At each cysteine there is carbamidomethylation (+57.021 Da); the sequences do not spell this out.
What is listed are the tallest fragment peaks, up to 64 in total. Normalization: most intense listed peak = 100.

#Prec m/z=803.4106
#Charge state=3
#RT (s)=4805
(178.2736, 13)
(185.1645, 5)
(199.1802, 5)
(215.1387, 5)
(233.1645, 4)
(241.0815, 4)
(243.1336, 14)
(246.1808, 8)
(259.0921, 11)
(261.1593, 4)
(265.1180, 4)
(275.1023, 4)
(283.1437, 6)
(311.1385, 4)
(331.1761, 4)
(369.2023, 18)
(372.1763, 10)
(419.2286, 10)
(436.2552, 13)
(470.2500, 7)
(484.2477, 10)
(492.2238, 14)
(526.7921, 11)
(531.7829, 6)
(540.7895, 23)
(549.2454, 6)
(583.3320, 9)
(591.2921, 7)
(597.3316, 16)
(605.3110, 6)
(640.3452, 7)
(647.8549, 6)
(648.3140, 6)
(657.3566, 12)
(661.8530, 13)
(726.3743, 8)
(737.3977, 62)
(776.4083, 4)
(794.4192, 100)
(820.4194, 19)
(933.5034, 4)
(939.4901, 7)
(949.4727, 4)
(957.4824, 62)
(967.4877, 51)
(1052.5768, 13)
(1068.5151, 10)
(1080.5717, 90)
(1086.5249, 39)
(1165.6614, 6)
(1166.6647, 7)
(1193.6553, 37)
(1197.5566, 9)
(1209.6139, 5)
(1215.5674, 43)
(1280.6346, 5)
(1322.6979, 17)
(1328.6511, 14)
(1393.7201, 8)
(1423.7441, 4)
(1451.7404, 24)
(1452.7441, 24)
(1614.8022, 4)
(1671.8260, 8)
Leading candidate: TPPKSHNGLPVSCSENTLSRAR 30%
Measured neutral mass: 2407.210 Da
Ion assignments: y17 2+ at 949.47

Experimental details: The peptides come from proteins digested with trypsin. The instrument was Orbitrap Fusion Lumos.